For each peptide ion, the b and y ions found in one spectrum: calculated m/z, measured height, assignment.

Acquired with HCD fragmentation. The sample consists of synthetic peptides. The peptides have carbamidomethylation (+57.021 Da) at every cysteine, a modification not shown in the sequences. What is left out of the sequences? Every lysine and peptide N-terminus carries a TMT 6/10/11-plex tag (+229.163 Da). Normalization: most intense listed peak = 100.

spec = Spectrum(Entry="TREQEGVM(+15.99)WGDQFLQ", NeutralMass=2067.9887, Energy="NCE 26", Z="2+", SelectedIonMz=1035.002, peakList=[(147.076,20,"y1"),(260.160,10,"y2"),(535.287,10,"y4"),(767.862,80,"b11^2"),(831.891,30,"b12^2"),(905.425,70,"b13^2"),(930.484,30,"b6"),(961.967,100,"b14^2"),(1029.553,10,"b7")])

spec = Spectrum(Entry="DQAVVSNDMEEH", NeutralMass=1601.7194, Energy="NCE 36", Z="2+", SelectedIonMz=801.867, peakList=[(156.077,100,"y1"),(285.119,17,"y2"),(345.197,17,"b1"),(414.162,6,"y3"),(473.256,18,"b2"),(544.293,42,"b3"),(545.202,7,"y4"),(643.361,70,"b4"),(660.229,3,"y5"),(742.430,45,"b5"),(774.272,1,"y6"),(829.462,10,"b6"),(861.304,4,"y7"),(943.505,5,"b7"),(960.373,2,"y8"),(1058.532,35,"b8"),(1189.572,7,"b9"),(1318.615,9,"b10"),(1447.657,5,"b11")])

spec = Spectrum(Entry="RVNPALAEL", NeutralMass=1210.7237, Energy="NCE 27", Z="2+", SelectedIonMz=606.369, peakList=[(132.102,3,"y1"),(261.145,5,"y2"),(332.182,4,"y3"),(348.721,1,"b4^2"),(384.240,15,"b5^2"),(386.271,2,"b1"),(440.782,25,"b6^2"),(476.301,40,"b7^2"),(540.822,100,"b8^2"),(599.383,5,"b3"),(613.356,3,"y6"),(767.473,3,"b5"),(880.557,5,"b6"),(951.594,5,"b7"),(1080.636,2,"b8")])

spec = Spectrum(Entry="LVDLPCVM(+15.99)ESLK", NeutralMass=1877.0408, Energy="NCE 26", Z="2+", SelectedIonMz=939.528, peakList=[(343.254,19,"b1"),(376.276,18,"y1"),(442.323,23,"b2"),(489.360,5,"y2"),(557.350,100,"b3"),(576.392,13,"y3"),(604.814,6,"y8^2"),(661.357,2,"y9^2"),(670.434,70,"b4"),(705.434,5,"y4"),(767.486,2,"b5"),(852.470,6,"y5"),(927.517,4,"b6"),(951.538,3,"y6"),(1026.586,7,"b7"),(1111.569,3,"y7"),(1173.621,2,"b8"),(1208.622,48,"y8"),(1302.663,6,"b9"),(1321.706,42,"y9"),(1389.696,3,"b10"),(1436.733,12,"y10"),(1502.780,4,"b11"),(1535.801,8,"y11")])

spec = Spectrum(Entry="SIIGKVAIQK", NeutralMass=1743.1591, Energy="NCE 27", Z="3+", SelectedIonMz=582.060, peakList=[(317.202,23,"b1"),(376.276,29,"y1"),(430.286,18,"b2"),(479.328,40,"b5^2"),(504.334,39,"y2"),(528.863,100,"b6^2"),(543.370,18,"b3"),(564.381,79,"b7^2"),(572.895,6,"y6^2"),(601.405,32,"y7^2"),(617.418,41,"y3"),(620.923,82,"b8^2"),(657.947,39,"y8^2"),(684.953,25,"b9^2"),(688.456,32,"y4"),(714.489,22,"y9^2"),(787.524,11,"y5")])

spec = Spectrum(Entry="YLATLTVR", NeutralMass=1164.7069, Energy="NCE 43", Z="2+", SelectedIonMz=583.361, peakList=[(175.119,100,"y1"),(274.187,12,"y2"),(330.706,3,"y6^2"),(375.235,7,"y3"),(393.234,45,"b1"),(488.319,4,"y4"),(506.318,24,"b2"),(577.355,34,"b3"),(589.367,5,"y5"),(660.404,23,"y6"),(678.402,40,"b4"),(773.488,19,"y7"),(791.486,12,"b5"),(892.534,8,"b6")])